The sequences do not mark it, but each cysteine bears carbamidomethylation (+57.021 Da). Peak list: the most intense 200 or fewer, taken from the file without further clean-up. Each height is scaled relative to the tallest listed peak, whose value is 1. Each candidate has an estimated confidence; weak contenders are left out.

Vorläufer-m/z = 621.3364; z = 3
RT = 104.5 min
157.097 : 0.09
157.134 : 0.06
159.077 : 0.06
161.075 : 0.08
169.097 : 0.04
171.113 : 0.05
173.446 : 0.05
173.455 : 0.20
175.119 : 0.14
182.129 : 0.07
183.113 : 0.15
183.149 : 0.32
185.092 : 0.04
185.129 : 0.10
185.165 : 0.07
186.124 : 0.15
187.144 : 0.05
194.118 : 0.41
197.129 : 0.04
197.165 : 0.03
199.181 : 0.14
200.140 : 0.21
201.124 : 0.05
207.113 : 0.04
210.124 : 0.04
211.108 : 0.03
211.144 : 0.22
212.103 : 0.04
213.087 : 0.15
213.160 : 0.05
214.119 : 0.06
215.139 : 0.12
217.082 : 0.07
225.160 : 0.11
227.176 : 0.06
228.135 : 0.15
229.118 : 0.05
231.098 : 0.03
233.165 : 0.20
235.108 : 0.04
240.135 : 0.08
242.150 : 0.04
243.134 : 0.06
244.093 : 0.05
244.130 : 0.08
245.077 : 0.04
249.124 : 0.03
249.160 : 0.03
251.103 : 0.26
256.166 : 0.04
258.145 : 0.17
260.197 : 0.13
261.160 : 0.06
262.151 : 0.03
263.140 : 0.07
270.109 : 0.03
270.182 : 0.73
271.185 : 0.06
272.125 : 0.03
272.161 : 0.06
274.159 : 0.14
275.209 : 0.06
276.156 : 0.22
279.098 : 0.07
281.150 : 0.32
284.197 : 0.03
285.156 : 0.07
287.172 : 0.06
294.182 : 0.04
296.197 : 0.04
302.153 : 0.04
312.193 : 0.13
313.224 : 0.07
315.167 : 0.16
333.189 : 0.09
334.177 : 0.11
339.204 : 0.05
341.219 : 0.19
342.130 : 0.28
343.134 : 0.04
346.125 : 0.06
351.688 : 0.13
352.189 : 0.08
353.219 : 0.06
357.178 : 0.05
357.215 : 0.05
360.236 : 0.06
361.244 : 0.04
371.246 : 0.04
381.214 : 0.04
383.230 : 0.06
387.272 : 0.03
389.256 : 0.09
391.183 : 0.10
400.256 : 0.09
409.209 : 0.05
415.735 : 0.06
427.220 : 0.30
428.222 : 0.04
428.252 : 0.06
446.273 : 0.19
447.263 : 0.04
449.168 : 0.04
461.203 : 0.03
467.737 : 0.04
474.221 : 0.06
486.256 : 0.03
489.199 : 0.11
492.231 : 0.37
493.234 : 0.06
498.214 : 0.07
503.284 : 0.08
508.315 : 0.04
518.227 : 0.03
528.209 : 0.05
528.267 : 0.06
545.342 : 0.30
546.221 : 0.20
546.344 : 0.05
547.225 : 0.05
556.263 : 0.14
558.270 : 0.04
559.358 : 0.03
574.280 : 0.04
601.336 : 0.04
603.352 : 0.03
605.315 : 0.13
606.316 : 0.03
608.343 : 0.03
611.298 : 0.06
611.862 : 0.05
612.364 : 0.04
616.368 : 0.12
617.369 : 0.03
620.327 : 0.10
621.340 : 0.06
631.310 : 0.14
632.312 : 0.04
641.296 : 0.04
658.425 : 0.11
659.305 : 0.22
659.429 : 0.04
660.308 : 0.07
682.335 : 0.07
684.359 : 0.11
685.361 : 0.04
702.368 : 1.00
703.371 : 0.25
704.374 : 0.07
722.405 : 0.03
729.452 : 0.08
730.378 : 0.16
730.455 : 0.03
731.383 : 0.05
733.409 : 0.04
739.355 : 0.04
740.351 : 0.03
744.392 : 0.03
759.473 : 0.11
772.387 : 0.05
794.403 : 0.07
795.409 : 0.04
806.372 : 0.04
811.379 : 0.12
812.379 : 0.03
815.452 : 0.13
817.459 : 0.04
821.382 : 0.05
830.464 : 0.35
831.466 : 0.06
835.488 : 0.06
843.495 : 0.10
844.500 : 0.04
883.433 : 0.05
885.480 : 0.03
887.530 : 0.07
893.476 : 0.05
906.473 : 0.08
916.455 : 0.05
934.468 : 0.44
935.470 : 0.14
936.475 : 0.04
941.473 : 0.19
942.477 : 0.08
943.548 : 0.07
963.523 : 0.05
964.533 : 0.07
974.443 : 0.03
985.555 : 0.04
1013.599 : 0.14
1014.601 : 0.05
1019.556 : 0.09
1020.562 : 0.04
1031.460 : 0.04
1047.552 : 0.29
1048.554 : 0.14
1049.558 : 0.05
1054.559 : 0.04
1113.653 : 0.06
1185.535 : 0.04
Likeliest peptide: KFLPDEFGIIPITDEK
Match confidence: high, 99%
Also possible: none close
Mods: none | Formula: C88H136N18O26 | Calculated mass: 1860.9873 Da | Error: +0.0 ppm | Cleavages seen: 11 of 15 | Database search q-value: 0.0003 | From protein: site-specific DNA-methyltransferase (adenine-specific) (HMPREF0397_1331, D5RDP6) | Location: 1017-1032 | Precursor neutral mass: 1860.987 Da | Stretches of unproven order: K1-L3, P4-D5, E15-K16
Assignments: 186.124 = b3-18^2, 258.145 = y2-18, 276.156 = y2, 284.197 = int GII, 294.182 = int PIT-18, 312.193 = int PIT, 342.130 = int PDE, 343.134 = int PDE M+1, 346.125 = int TDE, 351.688 = y6^2, 352.189 = y6^2 M+1, 357.178 = b6-17^2, 371.246 = b3-18, 389.256 = b3, 391.183 = y3, 427.220 = int PITD, 428.222 = int PITD M+1, 449.168 = int DEFG, 467.737 = b8^2, 474.221 = y4-18, 489.199 = int PDEF, 492.231 = y4, 493.234 = y4 M+1, 546.221 = int PDEFG, 547.225 = int PDEFG M+1, 556.263 = int PITDE, 601.336 = b5, 605.315 = y5, 606.316 = y5 M+1, 621.340 = p^3, 659.305 = int PDEFGI, 660.308 = int PDEFGI M+1, 684.359 = y6-18, 685.361 = y6-18 M+1, 702.368 = y6, 703.371 = y6 M+1, 704.374 = y6 M+2, 730.378 = b6, 731.383 = b6 M+1, 815.452 = y7, 906.473 = a8, 916.455 = b8-18, 934.468 = b8, 935.470 = b8 M+1, 936.475 = b8 M+2, 985.555 = y9, 1019.556 = a9, 1020.562 = a9 M+1, 1047.552 = b9, 1048.554 = b9 M+1, 1049.558 = b9 M+2
Another precursor seems to contribute: QVGLNILNELK (2+, m/z 620.87): 228.135 = b2, 260.197 = y2, 285.156 = b3, 503.284 = y4, 616.368 = y5, 729.452 = y6, 843.495 = y7, 1013.599 = y9

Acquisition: Sample origin: Fusobacterium nucleatum subsp. nucleatum ATCC 23726. Experimental condition: strain: ATCC 23726; material: cells; genome: NZ_CP028109.1. Protease for the digest: trypsin. Measured on Orbitrap Fusion (HCD).